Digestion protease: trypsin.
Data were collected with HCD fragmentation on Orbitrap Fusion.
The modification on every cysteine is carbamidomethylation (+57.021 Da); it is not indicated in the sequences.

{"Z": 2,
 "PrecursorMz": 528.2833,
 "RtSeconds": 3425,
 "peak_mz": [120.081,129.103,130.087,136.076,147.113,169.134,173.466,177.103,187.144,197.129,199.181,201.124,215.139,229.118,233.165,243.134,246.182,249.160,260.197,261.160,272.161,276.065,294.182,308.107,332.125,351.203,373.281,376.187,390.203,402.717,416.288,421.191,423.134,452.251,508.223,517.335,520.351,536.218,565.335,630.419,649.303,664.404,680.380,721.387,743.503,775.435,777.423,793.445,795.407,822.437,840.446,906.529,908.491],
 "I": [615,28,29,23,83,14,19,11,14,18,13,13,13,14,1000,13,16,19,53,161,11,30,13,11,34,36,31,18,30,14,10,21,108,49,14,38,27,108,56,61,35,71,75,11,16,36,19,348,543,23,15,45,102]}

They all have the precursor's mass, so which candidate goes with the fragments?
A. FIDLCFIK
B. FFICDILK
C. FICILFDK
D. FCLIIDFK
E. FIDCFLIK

Candidate E, FIDCFLIK.

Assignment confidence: very strong
Assignments:
  233.165 a2
  120.081 F immonium
  795.407 y6
  261.160 b2
  536.218 b4
  423.134 DCF internal
  908.491 y7
  147.113 y1
  680.380 y5
  260.197 y2
  373.281 y3
  276.065 DC internal
  130.087 y1-NH3
  129.103 y1-H2O
  520.351 y4
  421.191 CFL internal
  376.187 b3
  508.223 a4
  229.118 ID internal
  201.124 ID-CO internal
  308.107 CF internal